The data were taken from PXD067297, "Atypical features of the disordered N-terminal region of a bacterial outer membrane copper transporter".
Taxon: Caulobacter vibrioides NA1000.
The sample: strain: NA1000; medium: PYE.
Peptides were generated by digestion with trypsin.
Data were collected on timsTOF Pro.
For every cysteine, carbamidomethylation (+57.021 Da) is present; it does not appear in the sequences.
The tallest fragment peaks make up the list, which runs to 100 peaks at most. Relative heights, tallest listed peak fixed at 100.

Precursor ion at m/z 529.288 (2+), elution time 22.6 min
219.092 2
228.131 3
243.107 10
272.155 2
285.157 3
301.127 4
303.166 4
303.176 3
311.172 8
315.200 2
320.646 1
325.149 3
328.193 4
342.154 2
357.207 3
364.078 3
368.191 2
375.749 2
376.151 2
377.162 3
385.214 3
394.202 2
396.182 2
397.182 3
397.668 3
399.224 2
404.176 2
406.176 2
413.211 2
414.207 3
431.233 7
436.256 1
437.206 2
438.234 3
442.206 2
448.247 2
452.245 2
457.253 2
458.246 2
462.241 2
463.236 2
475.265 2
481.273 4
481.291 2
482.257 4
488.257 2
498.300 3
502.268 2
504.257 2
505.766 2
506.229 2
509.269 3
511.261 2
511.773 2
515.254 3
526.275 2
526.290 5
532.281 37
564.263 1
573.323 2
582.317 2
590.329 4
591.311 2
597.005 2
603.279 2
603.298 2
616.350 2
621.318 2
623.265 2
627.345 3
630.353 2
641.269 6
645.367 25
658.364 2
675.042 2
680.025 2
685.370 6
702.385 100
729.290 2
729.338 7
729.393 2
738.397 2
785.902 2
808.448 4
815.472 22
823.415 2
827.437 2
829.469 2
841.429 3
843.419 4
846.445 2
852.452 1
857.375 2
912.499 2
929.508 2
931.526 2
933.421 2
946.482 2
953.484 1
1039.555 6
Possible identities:
1. GANLGLTQAGR (near certain)
Intensity explained: 56%
Bonds covered: 7 of 10
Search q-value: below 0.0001
Source protein: NAD-specific glutamate dehydrogenase GdhZ (gdhZ, A0A0H3C571)
Species: Caulobacter vibrioides
Measured neutral mass: 1056.561 Da
Termini: one end was not made by the enzyme
Order not shown by the fragments: G1-A2, A9-R11
Peak annotations: 303.18 is y3; 431.23 is y4; 532.28 is y5; 645.37 is y6; 702.39 is y7; 815.47 is y8; 929.51 is y9; 243.11 is b3; 413.21 is b5; 526.29 is b6; 627.35 is b7; 414.21 is y4-NH3; 515.25 is y5-NH3; 685.37 is y7-NH3; 912.50 is y9-NH3; 396.18 is b5-NH3; 509.27 is b6-NH3; 498.30 is a6; 228.13 is internal-NL; 285.16 is internal-NLG